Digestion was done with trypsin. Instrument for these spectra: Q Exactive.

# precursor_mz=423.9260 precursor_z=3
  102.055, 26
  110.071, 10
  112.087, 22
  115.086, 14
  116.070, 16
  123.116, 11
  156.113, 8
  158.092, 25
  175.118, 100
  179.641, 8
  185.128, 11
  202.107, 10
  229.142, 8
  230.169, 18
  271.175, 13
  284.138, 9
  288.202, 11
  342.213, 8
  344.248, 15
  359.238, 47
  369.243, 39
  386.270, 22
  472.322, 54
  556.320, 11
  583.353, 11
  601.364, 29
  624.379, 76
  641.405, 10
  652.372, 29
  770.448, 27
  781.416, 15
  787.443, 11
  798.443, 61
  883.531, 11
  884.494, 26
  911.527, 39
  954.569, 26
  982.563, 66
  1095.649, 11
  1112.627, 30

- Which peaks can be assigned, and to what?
  imm. E at 102.06 | imm. R-NH3 at 112.09 | y1-NH3+ at 158.09 | y1+ at 175.12 | int. IA at 185.13 | cleaved tag at 230.17 | y2-NH3+ at 271.18 | int. PW at 284.14 | y2+ at 288.20 | y3-NH3+ at 342.21 | y3+ at 359.24 | b1+ at 386.27 | y4+ at 472.32 | y5-H2O+ at 583.35 | y5+ at 601.36 | a3+ at 641.41 | b3-NH3+ at 652.37 | a4+ at 770.45 | b4-NH3+ at 781.42 | y6+ at 787.44 | b4+ at 798.44 | a5+ at 883.53 | y7+ at 884.49 | b5+ at 911.53 | a6+ at 954.57 | b6+ at 982.56 | b7+ at 1095.65

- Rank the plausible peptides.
    [TMT6plex]-RPWEIALR (confident, 99%)

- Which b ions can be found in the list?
  b1, b4, b5, b6 and b7.

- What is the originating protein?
  TRAPPC10/Trs130 N-terminal domain-containing protein (NEMVEDRAFT_v1g105297, A7S5C3), residues 314 to 321.